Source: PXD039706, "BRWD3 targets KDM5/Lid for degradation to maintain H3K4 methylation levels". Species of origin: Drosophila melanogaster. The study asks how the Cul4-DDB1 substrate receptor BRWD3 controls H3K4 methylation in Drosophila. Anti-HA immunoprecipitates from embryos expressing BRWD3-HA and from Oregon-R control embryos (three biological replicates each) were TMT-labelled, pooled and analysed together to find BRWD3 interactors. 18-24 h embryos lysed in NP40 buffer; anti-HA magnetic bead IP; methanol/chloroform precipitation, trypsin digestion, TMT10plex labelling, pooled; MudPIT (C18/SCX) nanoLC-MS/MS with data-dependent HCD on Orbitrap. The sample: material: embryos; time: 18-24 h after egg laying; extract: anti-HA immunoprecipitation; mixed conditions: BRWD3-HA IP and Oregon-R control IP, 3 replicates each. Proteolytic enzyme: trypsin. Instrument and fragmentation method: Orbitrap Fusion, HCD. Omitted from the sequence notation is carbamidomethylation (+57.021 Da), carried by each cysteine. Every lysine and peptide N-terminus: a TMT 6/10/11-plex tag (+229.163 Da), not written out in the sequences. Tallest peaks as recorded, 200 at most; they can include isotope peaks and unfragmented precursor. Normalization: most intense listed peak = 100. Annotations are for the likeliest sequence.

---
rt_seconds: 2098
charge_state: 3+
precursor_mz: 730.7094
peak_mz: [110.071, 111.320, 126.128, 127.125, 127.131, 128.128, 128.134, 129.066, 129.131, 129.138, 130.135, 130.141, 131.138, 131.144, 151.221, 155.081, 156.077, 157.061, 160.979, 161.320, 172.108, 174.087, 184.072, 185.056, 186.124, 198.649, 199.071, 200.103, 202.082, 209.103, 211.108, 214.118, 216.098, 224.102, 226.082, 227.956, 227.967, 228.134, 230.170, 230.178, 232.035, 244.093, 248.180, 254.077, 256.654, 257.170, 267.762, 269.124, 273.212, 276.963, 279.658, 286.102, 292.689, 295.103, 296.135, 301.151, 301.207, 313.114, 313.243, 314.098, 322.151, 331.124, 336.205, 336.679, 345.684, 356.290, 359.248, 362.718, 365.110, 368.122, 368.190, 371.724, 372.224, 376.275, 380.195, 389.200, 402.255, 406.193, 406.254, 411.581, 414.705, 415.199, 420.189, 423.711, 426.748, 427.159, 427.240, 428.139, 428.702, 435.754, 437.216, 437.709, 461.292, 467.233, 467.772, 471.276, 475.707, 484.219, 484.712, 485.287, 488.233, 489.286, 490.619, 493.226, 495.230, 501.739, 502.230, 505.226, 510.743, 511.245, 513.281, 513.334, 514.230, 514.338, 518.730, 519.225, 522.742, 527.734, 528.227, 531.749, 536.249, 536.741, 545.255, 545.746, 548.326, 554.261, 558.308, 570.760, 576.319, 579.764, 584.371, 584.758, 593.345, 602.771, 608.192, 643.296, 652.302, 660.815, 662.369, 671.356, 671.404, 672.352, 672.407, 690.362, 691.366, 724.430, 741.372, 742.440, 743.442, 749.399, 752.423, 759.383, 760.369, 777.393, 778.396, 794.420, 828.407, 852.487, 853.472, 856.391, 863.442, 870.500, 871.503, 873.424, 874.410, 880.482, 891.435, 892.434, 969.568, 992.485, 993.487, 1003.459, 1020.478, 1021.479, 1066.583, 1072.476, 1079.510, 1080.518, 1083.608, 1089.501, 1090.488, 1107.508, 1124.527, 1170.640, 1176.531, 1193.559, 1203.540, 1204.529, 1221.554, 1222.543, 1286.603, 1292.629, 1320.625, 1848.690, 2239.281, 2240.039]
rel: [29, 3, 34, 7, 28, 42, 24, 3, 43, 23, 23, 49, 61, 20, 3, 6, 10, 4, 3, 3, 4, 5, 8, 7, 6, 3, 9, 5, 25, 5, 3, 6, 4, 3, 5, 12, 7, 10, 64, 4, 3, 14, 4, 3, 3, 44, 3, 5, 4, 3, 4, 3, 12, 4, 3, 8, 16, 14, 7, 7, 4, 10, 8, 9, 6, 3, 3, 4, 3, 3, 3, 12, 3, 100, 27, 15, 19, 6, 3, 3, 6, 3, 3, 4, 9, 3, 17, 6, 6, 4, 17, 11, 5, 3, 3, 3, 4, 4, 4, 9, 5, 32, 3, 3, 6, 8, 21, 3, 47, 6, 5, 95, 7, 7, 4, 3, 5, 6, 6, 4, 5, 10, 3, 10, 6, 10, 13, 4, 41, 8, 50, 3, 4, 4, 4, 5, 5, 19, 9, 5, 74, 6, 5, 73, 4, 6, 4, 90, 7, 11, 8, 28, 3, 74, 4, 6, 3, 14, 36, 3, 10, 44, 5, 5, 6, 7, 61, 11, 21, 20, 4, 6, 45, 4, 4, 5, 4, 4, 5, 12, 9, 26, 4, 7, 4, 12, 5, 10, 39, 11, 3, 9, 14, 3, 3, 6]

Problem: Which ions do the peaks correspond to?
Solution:
y1 376.275
y2 513.334
y5 742.440
y4 671.404
b6 777.393
b5 690.362
whole tag 230.170
b7 891.435
reporter 131.138
y3 584.371
reporter 130.141
b8 1020.478
y2 2+ 257.170
y6 870.500
reporter 129.131
reporter 128.128
b4 576.319
b10 1221.554
y6-NH3 853.472
reporter 126.128
b3 489.286
imm H 110.071
b6-H2O 759.383
reporter 127.131
b9 1107.508
internal-SN 202.082
reporter 128.134
reporter 129.138
reporter 130.135
y7 969.568
reporter 131.144
a8 992.485
b2 402.255
y6-NH3 2+ 427.240
b1 301.207
y6-H2O 852.487
internal-SNE-H2O 313.114
b11 1320.625
internal-NE 244.093
b4-H2O 558.308
y3 2+ 292.689
b9-H2O 1089.501
y5 2+ 371.724
a10 1193.559
a6 749.399
b7 isotope 892.434
a7 863.442
b10-NH3 1204.529
internal-VQ 228.134
internal-SNE 331.124
b9-NH3 1090.488
y7 2+ 485.287
a11 1292.629
y6-H2O 2+ 426.748
a5 662.369
y4 2+ 336.205
internal-SNV 301.151
internal-SN-H2O 184.072
reporter 127.125
y9 1170.640
y5 isotope 743.442
y2 isotope 514.338
a4 548.326
internal-NV 214.118
b7-NH3 874.410
y5-H2O 724.430
internal-NV-CO 186.124
b8-NH3 1003.459
b5-H2O 672.352
y4 isotope 672.407
y6 isotope 871.503
b7-H2O 873.424
internal-NE-H2O 226.082
internal-QA 200.103
y8 1083.608
a3 461.292
internal-AH 209.103
internal-SN-CO 174.087
b10-H2O 1203.540
y8-NH3 1066.583
a1 273.212
a9 1079.510
b8 isotope 1021.479
y5-H2O 2+ 362.718
internal-NE-CO 216.098
b5 isotope 691.366
y6 2+ 435.754
b6 isotope 778.396
internal-QA-CO 172.108
a9 isotope 1080.518
a8 isotope 993.487
b6-NH3 760.369
y1-NH3 359.248
internal-SAH 296.135
b3-H2O 471.276
y5 2+ isotope 372.224

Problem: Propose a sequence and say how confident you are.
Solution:
#1 ATSSNSNESNVQASAHK (very high)

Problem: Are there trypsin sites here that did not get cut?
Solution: None.